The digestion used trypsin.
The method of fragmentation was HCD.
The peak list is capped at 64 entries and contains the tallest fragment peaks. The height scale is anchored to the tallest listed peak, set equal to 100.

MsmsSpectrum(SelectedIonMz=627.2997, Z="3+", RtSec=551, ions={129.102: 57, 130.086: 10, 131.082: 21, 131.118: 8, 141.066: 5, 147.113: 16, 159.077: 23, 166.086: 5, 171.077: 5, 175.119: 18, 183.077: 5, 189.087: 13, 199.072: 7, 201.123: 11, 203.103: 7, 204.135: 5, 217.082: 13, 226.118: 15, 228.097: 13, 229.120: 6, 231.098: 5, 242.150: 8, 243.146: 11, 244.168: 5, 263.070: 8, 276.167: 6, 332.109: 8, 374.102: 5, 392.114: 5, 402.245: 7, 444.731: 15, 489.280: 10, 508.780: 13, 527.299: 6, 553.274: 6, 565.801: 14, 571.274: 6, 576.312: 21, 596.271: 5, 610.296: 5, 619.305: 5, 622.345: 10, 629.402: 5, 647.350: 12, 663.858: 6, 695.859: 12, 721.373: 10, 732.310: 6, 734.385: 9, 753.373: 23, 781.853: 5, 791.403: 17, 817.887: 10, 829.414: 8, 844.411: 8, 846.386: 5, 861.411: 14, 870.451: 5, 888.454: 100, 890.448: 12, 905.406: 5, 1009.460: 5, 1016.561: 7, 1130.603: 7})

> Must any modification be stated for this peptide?
Yes, record oxidation on M6.

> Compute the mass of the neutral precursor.
The m/z less the proton mass (1.00728), all multiplied by 3, is 1878.877 Da.

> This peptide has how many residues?
19 residues long.

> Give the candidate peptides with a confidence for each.
ASSEDM[Oxidation]LNKPGSASSGVAR
ID confidence: almost certain, 99%

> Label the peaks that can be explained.
131.082  a2
141.066  b2-H2O
159.077  b2
175.119  y1
189.087  SE-CO internal
199.072  SE-H2O internal
217.082  SE internal
228.097  b3-H2O
243.146  NK internal
263.070  DM[Oxidation] internal
332.109  SED internal
374.102  EDM[Oxidation]-H2O internal
392.114  EDM[Oxidation] internal
402.245  y4
444.731  y10 2+
489.280  y5
508.780  y11 2+
565.801  y12 2+
576.312  y6
622.345  y13 2+
647.350  y7
663.858  y14-CH4SO 2+
695.859  y14 2+
721.373  y15-CH4SO 2+
734.385  y8
753.373  y15 2+
791.403  y9
817.887  y16 2+
829.414  y17-CH4SO 2+
861.411  y17 2+
870.451  y10-H2O
888.454  y10
1016.561  y11
1130.603  y12

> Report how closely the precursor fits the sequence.
Using the theoretical m/z of 627.2987, one obtains an error of +1.7 ppm.